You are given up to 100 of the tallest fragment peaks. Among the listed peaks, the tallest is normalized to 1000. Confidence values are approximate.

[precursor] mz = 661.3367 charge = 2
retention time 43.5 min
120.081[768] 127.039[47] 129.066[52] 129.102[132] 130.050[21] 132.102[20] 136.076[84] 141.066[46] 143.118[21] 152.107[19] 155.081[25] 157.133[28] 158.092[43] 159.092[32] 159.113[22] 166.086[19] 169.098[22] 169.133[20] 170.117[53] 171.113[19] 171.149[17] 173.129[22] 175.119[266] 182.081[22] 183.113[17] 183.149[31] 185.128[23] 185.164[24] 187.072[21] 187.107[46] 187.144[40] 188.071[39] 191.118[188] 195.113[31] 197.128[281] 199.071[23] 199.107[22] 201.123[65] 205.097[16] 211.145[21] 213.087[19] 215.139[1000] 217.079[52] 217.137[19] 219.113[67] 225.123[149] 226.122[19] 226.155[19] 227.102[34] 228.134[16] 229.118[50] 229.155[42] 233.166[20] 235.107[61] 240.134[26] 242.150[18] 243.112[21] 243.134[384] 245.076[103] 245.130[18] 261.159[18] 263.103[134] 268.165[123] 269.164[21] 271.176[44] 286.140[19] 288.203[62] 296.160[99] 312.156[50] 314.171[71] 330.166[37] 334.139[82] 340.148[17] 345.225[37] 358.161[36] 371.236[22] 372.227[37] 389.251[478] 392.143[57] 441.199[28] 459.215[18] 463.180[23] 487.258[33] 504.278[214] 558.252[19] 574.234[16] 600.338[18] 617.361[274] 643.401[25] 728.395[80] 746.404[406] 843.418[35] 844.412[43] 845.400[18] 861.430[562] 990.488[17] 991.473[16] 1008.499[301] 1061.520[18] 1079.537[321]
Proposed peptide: ELAFDELDTLR
Probability correct: 0.99
Runners-up: none
Formula: C58H92N14O21; Error: +2.0 ppm; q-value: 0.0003; Residues the ladder does not order: E1-L2
Ion assignments:
| m/z | ion |
|---|---|
| 120.081 | immonium F |
| 157.133 | LA-CO internal |
| 158.092 | y1-NH3 |
| 175.119 | y1 |
| 185.128 | LA internal |
| 191.118 | AF-CO internal |
| 201.123 | LD-CO internal |
| 215.139 | a2 |
| 219.113 | AF internal |
| 225.123 | b2-H2O |
| 229.118 | LD internal |
| 235.107 | FD-CO internal |
| 243.134 | b2 |
| 245.076 | DE internal |
| 263.103 | FD internal |
| 271.176 | y2-NH3 |
| 288.203 | y2 |
| 296.160 | b3-H2O |
| 312.156 | LDT-H2O internal |
| 314.171 | b3 |
| 330.166 | LDT internal |
| 334.139 | AFD internal |
| 340.148 | DEL-H2O internal |
| 358.161 | DEL internal |
| 371.236 | y3-H2O |
| 372.227 | y3-NH3 |
| 389.251 | y3 |
| 392.143 | FDE internal |
| 463.180 | AFDE internal |
| 504.278 | y4 |
| 558.252 | b5-H2O |
| 600.338 | y5-NH3 |
| 617.361 | y5 |
| 728.395 | y6-H2O |
| 746.404 | y6 |
| 843.418 | y7-H2O |
| 844.412 | y7-NH3 |
| 861.430 | y7 |
| 990.488 | y8-H2O |
| 991.473 | y8-NH3 |
| 1008.499 | y8 |
| 1061.520 | y9-H2O |
| 1079.537 | y9 |

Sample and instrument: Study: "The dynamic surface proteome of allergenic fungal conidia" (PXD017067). Experimental condition: organism: Alternaria alternata; material: resting conidia. Proteins were cut into peptides with trypsin. Tandem mass spectra were obtained on Q Exactive.